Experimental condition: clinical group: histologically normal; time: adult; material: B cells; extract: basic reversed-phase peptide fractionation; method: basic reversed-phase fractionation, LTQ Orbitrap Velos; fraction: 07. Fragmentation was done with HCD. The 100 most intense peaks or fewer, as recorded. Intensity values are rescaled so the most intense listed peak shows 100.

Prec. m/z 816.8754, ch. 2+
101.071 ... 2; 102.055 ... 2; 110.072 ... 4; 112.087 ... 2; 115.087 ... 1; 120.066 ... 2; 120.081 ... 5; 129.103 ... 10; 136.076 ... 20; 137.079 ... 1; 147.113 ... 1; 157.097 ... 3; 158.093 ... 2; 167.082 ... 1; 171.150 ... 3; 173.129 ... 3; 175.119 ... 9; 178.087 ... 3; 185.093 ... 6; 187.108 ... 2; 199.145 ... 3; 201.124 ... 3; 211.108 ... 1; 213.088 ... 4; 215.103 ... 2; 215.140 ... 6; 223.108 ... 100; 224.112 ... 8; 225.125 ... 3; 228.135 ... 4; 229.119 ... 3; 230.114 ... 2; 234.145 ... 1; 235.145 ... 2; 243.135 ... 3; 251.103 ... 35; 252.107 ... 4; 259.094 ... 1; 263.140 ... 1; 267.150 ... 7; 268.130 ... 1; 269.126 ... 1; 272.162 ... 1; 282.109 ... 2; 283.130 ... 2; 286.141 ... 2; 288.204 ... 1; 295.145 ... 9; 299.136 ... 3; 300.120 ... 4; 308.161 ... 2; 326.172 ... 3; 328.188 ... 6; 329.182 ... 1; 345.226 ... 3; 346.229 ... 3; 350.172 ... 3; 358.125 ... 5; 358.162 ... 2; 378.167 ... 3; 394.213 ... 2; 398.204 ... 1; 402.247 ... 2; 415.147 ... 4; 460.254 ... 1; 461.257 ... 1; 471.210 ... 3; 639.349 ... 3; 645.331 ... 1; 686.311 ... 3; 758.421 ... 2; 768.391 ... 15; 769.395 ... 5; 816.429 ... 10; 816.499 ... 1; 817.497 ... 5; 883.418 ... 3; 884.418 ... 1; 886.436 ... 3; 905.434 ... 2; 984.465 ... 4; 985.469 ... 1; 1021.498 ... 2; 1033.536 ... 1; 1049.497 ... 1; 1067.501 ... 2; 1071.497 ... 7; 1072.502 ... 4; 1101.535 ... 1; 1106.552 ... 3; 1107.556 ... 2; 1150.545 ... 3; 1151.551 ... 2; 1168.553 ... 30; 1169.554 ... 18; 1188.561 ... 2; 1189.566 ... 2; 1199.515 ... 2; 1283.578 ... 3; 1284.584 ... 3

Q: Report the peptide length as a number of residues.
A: It contains 14 residues.

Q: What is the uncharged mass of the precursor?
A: First m/z − 1.00728, then × 2: 1631.736 Da.

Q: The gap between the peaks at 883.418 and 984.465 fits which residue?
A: For a gap of 101.047, the match is threonine (T), with residue mass 101.048.

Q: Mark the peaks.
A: 223.108 a2+, 251.103 b2+, 1168.553 y10+, 136.076 imm. Y, 1169.554 y10+ isotope, 768.391 y6+, 224.112 a2+ isotope, 1071.497 y9+, 185.093 PS internal, 769.395 y6+ isotope, 300.120 DPS internal, 1072.502 y9+ isotope, 213.088 DP internal, 984.465 y8+, 252.107 b2+ isotope, 173.129 LS-CO internal, 883.418 y7+, 201.124 LS internal, 350.172 b3+, 378.167 YVD internal, 1150.545 y10-H2O+, 639.349 y5+, 1283.578 y11+, 686.311 PSTDER internal, 157.097 PS-CO internal, 1284.584 y11+ isotope, 283.130 y2+, 102.055 y1-H2O+, 120.066 y1+, 215.103 VD internal, 235.145 YV-CO internal, 282.109 DPS-H2O internal, 187.108 VD-CO internal, 1151.551 y10-H2O+ isotope, 112.087 imm. R-NH3, 286.141 PST internal, 268.130 PST-H2O internal, 985.469 y8+ isotope, 884.418 y7+ isotope, 137.079 imm. Y isotope, 263.140 YV internal, 167.082 PS-H2O internal

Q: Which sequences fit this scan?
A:
  SYVDPSTDERLSYT, 0.99

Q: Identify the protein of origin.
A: Plectin (PLEC, Q15149), residues 3982 to 3995.

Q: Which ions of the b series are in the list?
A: b2 and b3.

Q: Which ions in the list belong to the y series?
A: y1, y2, y5, y6, y7, y8, y9, y10 and y11.

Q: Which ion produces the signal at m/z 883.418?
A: Peak at m/z 883.418, assigned y7+: the last 7 residues (DERLSYT), charge 1+.